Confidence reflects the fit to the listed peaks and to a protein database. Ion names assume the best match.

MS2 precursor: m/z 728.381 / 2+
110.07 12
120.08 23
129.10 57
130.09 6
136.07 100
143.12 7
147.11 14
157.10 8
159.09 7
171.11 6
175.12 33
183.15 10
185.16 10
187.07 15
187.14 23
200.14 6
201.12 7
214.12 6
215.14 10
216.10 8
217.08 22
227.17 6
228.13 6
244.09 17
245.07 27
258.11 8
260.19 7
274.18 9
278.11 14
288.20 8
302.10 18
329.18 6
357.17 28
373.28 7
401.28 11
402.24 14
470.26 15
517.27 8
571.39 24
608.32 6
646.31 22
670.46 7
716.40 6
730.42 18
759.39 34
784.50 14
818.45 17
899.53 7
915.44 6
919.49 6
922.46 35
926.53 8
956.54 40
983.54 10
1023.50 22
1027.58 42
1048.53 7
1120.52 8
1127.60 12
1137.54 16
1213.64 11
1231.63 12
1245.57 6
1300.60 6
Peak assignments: {"175.12": "y1 +R", "288.20": "y2 +L", "401.28": "y3 +L", "571.39": "y5 +GI", "670.46": "y6 +V", "784.50": "y7 +N", "956.54": "y9 +GD", "1027.58": "y10 +A", "244.09": "b2 +DQ", "470.26": "y9-NH3++", "216.10": "a2"}
Suggested sequence: DQGQAGDNVGILLR (prob. 99%)
Modifications: none
Chemical formula: C60H102N20O22
Theoretical neutral mass: 1454.7478 Da
Cleavages seen: 9 of 13
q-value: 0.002
Peptide ends: one end was not made by the enzyme
Residues whose order the peaks leave open: D1-Q2, G3-Q4, G6-D7, G10-I11

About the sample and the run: Sample details: organism: human gut metagenome; material: feces (ex vivo cultured gut microbiota). Protein cleavage by trypsin. The peptide ions were fragmented by HCD; the mass spectrometer was Orbitrap Exploris 480.